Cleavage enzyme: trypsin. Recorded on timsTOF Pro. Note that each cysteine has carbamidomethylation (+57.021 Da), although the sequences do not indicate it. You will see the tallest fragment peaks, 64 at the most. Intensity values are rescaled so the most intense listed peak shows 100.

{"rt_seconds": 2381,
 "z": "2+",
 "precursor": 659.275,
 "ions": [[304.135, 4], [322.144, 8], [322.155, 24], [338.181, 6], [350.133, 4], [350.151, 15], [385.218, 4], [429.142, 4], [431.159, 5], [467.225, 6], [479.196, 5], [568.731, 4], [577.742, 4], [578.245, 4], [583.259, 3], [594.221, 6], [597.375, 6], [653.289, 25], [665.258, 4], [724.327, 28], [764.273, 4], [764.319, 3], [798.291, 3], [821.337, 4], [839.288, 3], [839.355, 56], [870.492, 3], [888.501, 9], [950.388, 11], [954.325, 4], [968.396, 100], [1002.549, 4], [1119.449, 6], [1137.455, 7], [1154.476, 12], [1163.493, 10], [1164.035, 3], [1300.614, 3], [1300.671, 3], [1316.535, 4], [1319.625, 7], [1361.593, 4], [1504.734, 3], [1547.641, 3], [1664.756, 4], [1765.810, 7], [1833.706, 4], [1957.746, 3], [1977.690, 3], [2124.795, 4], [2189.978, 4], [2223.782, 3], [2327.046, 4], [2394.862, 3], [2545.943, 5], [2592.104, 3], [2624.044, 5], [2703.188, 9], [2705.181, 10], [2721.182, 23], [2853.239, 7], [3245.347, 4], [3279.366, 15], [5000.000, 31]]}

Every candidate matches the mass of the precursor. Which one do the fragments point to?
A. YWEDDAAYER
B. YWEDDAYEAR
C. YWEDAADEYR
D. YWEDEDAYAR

Answer: C, YWEDAADEYR. Ion matches (b and y): 9 for A, 8 for B, 12 for C and 8 for D.

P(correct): 99%
Peaks accounted for:
| m/z | ion |
|---|---|
| 322.155 | a2 |
| 338.181 | y2 |
| 350.151 | b2 |
| 431.159 | internal WED |
| 467.225 | y3 |
| 479.196 | b3 |
| 568.731 | y9-H2O²⁺ |
| 577.742 | y9²⁺ |
| 578.245 | y9²⁺ isotope |
| 594.221 | b4 |
| 653.289 | y5 |
| 665.258 | b5 |
| 724.327 | y6 |
| 821.337 | y7-H2O |
| 839.355 | y7 |
| 950.388 | y8-H2O |
| 968.396 | y8 |
| 1137.455 | y9-NH3 |
| 1154.476 | y9 |